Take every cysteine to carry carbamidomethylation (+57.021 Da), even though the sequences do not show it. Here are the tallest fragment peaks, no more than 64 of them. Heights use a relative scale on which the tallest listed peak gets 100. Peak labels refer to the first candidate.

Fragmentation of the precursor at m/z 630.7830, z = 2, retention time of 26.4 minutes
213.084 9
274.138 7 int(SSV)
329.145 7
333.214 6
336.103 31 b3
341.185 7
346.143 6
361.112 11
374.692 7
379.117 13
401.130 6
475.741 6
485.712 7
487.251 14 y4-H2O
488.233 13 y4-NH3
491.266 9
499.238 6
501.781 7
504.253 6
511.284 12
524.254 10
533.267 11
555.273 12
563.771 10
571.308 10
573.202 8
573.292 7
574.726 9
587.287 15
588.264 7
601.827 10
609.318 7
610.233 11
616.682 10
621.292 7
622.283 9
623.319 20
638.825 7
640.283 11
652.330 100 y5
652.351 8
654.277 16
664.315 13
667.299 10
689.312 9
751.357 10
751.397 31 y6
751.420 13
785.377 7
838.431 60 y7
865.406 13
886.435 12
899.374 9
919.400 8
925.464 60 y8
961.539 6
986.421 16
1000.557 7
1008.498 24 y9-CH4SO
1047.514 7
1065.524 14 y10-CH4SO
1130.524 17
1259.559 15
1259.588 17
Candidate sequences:
  MGM[Oxidation]SSVFQETK | possible
  M[Oxidation]GMSSVFQETK | possible
Measured neutral mass: 1259.551 Da

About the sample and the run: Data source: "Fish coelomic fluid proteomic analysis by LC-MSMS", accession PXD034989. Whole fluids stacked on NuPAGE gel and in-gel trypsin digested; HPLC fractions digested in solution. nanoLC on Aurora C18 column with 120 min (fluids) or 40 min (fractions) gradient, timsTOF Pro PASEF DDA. enzyme=trypsin. The mass spectrometer was timsTOF Pro.